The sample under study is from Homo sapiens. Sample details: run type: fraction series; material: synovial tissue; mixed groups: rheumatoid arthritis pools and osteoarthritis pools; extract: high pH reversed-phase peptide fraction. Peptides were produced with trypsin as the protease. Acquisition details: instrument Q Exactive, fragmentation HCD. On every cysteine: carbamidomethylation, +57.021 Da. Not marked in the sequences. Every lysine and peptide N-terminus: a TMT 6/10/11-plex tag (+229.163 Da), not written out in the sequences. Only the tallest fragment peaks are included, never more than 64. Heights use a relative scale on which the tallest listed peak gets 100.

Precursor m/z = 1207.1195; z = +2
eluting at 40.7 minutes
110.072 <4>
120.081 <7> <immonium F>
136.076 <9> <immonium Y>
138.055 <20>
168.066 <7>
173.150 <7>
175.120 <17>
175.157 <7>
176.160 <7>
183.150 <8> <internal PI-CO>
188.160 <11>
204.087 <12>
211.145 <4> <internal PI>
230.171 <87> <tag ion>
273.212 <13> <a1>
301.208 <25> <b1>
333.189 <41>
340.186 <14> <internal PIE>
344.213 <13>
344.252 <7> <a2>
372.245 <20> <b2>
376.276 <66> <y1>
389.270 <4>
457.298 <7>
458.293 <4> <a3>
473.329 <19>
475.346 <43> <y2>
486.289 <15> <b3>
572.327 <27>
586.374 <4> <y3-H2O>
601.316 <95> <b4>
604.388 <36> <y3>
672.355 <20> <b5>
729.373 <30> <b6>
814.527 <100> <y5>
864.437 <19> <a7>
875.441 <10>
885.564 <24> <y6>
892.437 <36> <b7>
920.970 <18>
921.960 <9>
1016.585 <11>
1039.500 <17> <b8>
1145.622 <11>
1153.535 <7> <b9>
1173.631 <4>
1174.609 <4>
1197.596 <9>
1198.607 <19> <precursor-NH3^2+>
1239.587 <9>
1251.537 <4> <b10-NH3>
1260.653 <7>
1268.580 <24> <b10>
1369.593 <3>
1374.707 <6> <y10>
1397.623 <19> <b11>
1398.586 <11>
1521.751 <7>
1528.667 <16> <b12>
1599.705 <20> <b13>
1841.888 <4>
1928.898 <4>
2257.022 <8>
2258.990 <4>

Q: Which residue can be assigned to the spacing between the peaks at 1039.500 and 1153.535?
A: The residue mass of asparagine (N) is 114.043, which matches the gap of 114.035.

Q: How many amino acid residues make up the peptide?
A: It has 18 residues.

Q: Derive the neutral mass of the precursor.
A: 2412.224 Da, found by subtracting 1.00728 from the m/z and multiplying the difference by 2.

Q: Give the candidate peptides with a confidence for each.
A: {"AANDAGYFNDEMAPIEVK": 0.90}

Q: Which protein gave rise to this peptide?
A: 3-ketoacyl-CoA thiolase, mitochondrial (ACAA2, P42765), residues 192 to 209.

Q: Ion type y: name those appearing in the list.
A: y1, y2, y3, y5, y6 and y10.